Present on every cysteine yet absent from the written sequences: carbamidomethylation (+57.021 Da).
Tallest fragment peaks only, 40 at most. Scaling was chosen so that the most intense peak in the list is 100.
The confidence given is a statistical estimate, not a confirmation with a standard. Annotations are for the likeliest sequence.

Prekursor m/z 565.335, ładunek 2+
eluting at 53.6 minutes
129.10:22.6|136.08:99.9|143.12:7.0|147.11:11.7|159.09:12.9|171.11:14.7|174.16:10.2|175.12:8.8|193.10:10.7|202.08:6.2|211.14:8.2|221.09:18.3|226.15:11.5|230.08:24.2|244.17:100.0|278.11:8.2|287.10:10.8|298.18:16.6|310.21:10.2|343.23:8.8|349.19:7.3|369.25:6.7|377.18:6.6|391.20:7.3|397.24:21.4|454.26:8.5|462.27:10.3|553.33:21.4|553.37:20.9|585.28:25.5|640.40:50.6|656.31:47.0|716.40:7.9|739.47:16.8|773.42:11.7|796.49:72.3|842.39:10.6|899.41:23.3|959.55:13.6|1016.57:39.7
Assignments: 147.11 y1 +K, 244.17 y2 +P, 343.23 y3 +V, 553.37 y5 +PL, 640.40 y6 +S, 739.47 y7 +V, 796.49 y8 +G, 959.55 y9 +Y, 1016.57 y10 +G, 171.11 b2 +LG, 391.20 b4 +YG, 129.10 y1-H2O, 226.15 y2-H2O, 143.12 a2, 193.10 internal GY-CO, 211.14 internal PL, 221.09 internal GY, 278.11 internal GYG, 298.18 internal SPL, 310.21 internal PLV, 377.18 internal GYGV, 397.24 internal VSPL, 136.08 imm. Y
Call: LGYGVSPLVPK
Est. probability: 99%
Mods: none
Chemical formula: C54H88N12O14
Theoretical neutral mass: 1128.6543 Da
Intensity explained: 70%
Bond coverage: 9 of 10
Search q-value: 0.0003
Residues the ladder does not order: P7-L8

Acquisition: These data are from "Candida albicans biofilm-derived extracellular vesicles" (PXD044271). Sample source (organism): Candida albicans. Biofilm EVs (20 µg protein) lysed in SDS with sonication, TCA precipitated, SP3 bead cleanup, DTT/IAA, Trypsin/Lys-C digestion; nanoLC (PepMap C18) coupled to Q Exactive, data-dependent MS/MS, Mascot search against Swiss-Prot Fungi. Conditions of this sample: strain: SC5314; material: biofilm-derived extracellular vesicles; medium: RPMI 1640 with HEPES; time: 48 h biofilm growth. The proteins underwent trypsin digestion. Spectrometer: Q Exactive HF.